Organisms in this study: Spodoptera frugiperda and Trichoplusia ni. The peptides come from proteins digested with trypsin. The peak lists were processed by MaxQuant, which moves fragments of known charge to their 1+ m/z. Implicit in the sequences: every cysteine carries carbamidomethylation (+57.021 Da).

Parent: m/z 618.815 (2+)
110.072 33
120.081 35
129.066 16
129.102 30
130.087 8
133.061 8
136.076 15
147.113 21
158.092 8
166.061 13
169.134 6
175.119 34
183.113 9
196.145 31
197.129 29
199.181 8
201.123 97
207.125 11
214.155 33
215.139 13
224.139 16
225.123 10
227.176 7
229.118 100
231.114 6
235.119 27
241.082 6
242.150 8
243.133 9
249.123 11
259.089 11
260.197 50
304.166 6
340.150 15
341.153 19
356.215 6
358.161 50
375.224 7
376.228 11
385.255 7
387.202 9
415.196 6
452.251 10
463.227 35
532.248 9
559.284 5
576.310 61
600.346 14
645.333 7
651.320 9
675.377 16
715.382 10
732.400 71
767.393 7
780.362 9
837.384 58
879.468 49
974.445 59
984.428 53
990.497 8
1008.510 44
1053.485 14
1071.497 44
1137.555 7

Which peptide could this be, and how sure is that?
VEEFGVISNSR 99%

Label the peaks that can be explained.
* 175.119 = y1
* 463.227 = y4
* 576.310 = y5
* 675.377 = y6
* 732.400 = y7
* 879.468 = y8
* 1008.510 = y9
* 1137.555 = y10
* 229.118 = b2
* 358.161 = b3
* 158.092 = y1-NH3
* 559.284 = y5-NH3
* 990.497 = y9-H2O
* 340.150 = b3-H2O
* 201.123 = a2
* 304.166 = int FGV
* 120.081 = imm. F

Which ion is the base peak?
m/z 229.118 = b2; the first 2 residues (VE), charge 1+.

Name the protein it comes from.
Cyclin-C (LOC118262683, A0A2H1WZA6, Spodoptera frugiperda), residues 97 to 107; it is shared, with other genes numbering 1.